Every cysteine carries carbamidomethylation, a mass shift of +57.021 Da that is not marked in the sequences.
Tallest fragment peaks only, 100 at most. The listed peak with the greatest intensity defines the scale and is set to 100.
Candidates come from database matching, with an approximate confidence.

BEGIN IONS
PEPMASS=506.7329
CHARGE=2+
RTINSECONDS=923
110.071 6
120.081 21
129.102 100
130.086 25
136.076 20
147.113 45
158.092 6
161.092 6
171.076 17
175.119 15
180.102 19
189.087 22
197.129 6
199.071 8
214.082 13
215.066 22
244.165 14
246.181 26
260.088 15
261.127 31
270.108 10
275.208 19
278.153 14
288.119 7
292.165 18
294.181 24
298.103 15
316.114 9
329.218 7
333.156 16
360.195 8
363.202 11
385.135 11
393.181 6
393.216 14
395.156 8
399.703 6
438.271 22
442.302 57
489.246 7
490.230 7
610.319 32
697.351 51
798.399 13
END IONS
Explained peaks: 129.102 [y1-H2O], 130.086 [y1-NH3], 136.076 [imm Y], 147.113 [y1], 215.066 [b2], 260.088 [internal SGD], 275.208 [y2], 288.119 [a3], 298.103 [b3-H2O], 316.114 [b3], 385.135 [b4-H2O], 399.703 [y7++], 438.271 [y3], 610.319 [y5], 697.351 [y6], 798.399 [y7]
Call: (ac)-GDTSGDYKK
Estimated confidence: 0.99
Theoretical neutral mass: 1011.4509 Da
Precursor error: +0.3 ppm
Protein: Annexin A5 (ANXA5, P08758)

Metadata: organism=Homo sapiens. Conditions of this sample: clinical group: histologically normal; time: adult; material: testis; extract: SDS-PAGE gel protein fractionation; method: gel fractionation, LTQ Orbitrap Elite; fraction: 18. Enzyme: trypsin. Acquired with HCD fragmentation.